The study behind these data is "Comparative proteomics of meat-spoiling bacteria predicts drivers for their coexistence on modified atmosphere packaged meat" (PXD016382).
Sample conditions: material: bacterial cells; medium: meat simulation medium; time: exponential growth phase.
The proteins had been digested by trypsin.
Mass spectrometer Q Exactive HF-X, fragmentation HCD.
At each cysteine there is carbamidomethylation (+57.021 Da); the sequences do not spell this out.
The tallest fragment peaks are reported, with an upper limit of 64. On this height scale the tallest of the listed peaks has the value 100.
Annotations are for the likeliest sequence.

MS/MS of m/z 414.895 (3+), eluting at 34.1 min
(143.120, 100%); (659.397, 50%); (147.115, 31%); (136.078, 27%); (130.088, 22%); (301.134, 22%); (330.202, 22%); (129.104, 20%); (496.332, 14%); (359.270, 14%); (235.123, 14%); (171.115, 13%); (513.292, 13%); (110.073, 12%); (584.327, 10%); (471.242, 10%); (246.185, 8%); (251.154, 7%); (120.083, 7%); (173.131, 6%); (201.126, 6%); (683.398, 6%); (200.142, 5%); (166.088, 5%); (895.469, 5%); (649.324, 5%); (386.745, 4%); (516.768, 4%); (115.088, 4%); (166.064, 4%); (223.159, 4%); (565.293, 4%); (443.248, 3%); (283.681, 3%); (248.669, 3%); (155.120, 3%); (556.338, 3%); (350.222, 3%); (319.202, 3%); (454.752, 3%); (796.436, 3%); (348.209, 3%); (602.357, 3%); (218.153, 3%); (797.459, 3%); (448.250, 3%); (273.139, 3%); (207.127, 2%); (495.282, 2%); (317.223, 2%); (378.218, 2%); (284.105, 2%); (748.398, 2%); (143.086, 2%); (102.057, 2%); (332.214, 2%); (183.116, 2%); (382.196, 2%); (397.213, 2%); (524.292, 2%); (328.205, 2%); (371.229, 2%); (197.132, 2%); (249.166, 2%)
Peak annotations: 147.115 (y1 +K); 218.153 (y2 +A); 319.202 (y3 +T); 448.250 (y4 +E); 649.324 (y6 +SN); 748.398 (y7 +V); 895.469 (y8 +F); 516.768 (y9²⁺ +H); 565.293 (y10²⁺ +P); 348.209 (b3 +LPH); 495.282 (b4 +F); 129.104 (y1-H2O); 130.088 (y1-NH3); 200.142 (y2-H2O); 201.126 (y2-NH3); 273.139 (y5-NH3²⁺); 102.057 (Imm-E); 110.073 (Imm-H); 120.083 (Imm-F)
Assignment: LPHFVSNETAK, probability 0.99
Modified residues: none
Formula: C56H87N15O17
Share of listed intensity explained: 25%
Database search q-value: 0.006
Protein: Carbamoyl-phosphate synthase small subunit (CKN69_01940, A0A5F0MX12)
Organism: Carnobacterium divergens